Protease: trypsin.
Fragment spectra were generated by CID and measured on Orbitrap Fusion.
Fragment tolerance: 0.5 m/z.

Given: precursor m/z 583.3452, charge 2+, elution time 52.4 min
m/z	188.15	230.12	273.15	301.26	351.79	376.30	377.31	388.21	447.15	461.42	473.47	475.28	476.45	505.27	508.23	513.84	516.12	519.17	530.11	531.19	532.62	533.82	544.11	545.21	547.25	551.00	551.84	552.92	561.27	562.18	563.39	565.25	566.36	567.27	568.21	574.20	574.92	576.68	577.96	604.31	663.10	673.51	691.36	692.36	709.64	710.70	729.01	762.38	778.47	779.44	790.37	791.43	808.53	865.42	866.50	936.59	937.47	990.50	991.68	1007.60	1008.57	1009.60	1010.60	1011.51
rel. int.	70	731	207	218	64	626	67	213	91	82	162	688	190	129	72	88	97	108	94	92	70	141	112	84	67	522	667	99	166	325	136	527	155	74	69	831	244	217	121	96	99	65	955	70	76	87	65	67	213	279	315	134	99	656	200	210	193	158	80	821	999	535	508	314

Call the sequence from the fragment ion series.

The precursor has m/z 583.3452 and charge 2+, which gives a neutral mass of 1164.676 Da.

Stepping through the y ions from the C-terminus, beginning from water plus a proton (19.018):
y1 376.30: +357.28 = K(+229.16)
y3 604.31: +228.01 = a gap that could be D + L/I, or E + V, or M + P, or N + N
y4 691.36: +87.05 = S
y5 778.47: +87.11 = S
y6 865.42: +86.95 = S
The last y ion falls 300.26 short of MH+, which corresponds to A with the terminal +229.16

b ions read from the N-terminal end; the starting point is a proton (1.007):
b1 301.26: +300.25 = A with the terminal +229.16
b2 388.21: +86.95 = S
b4 562.18: +173.97 = possibly S + S
b6 790.37: +228.19 = a gap that could be D + L/I, or E + V, or M + P, or N + N
Beyond the last b ion, up to the whole peptide (MH+, less water): 357.30 = K(+229.16)

Putting the steps together: (tmt)-ASSS[gap 228.19]K(tmt). This is not a full sequence.

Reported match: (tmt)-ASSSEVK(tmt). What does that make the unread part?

EV accounts for the 228.19 gap (calc. 228.111).
Total: 1164.676 Da calculated, 1164.676 Da from the precursor.

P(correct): 0.99
What each peak is:
273.15: a1
301.26: b1
376.30: y1
377.31: y1 13C
388.21: b2
447.15: a3
475.28: y2 or b3
562.18: b4
574.20: p-H2O²⁺
604.31: y3
673.51: y4-H2O
691.36: y4
692.36: y4 13C
762.38: a6
778.47: y5
790.37: b6
791.43: b6 13C
865.42: y6
866.50: y6 13C